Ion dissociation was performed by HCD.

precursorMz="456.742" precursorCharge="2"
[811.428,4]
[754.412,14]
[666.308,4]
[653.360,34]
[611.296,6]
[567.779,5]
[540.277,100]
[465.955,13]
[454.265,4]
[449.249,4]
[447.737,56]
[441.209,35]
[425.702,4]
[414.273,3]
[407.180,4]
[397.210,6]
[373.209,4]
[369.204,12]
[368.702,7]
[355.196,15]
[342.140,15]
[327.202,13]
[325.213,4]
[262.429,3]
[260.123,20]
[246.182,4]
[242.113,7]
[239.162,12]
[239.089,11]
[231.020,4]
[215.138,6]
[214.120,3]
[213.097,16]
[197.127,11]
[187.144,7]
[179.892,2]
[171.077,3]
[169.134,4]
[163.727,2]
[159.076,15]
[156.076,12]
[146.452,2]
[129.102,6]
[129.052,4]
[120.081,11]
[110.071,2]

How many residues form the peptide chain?
Residues: 9.

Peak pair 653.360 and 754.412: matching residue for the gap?
The gap comes to 101.052. The residue that fits is threonine (T), residue mass 101.048.

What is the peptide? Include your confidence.
TGTIVVEGH (confidence 99%)

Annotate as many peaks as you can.
- y1, 156.076
- y2, 213.097
- y3, 342.140
- y4, 441.209
- y5, 540.277
- y6, 653.360
- y7, 754.412
- y8, 811.428
- b2, 159.076
- b3, 260.123
- b4, 373.209
- y7-H2O^2+, 368.702
- y8-H2O^2+, 397.210
- b3-H2O, 242.113
- b4-H2O, 355.196
- b5-H2O, 454.265
- prec-H2O^2+, 447.737
- internal-TI-CO, 187.144
- internal-TI-H2O, 197.127
- internal-TI, 215.138
- imm H, 110.071

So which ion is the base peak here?
The ion at m/z 540.277 is y5, corresponding to the last 5 residues (VVEGH), charge 1+.